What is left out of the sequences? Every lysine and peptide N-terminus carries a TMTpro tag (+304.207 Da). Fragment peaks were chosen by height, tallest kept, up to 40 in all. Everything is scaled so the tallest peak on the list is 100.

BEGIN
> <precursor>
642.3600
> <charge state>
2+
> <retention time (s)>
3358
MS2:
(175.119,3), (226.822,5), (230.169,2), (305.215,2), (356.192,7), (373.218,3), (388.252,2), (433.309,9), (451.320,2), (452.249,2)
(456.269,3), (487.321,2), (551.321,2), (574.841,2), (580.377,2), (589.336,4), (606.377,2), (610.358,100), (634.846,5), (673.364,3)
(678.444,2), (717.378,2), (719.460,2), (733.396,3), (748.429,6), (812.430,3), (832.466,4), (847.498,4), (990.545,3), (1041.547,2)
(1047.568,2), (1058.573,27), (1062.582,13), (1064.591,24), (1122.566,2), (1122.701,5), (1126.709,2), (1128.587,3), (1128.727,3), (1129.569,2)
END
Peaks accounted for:
175.119 → y(1) +R
373.218 → y(3) +PT
733.396 → y(6) +FNV
832.466 → y(7) +V
452.249 → b(1) +M[+15.9949]
551.321 → b(2) +V
812.430 → b(4) +FN
356.192 → y(3)-NH3
487.321 → b(2)-CH4SO
748.429 → b(4)-CH4SO
847.498 → b(5)-CH4SO
990.545 → b(6)-H2O
610.358 → prec-CH4SO^2
305.215 → cleaved tag
Likeliest peptide: M[+15.9949]VFNVPTR
Estimated probability: 90%
Mods: oxidation on M1; Formula: C51[13C]7H95N13[15N]2O15S; Theoretical neutral mass: 1282.7028 Da; Residues the ladder does not order: F3-N4, P6-T7

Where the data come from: Cleavage enzyme: trypsin. Mass spectrometer: Orbitrap Fusion Lumos.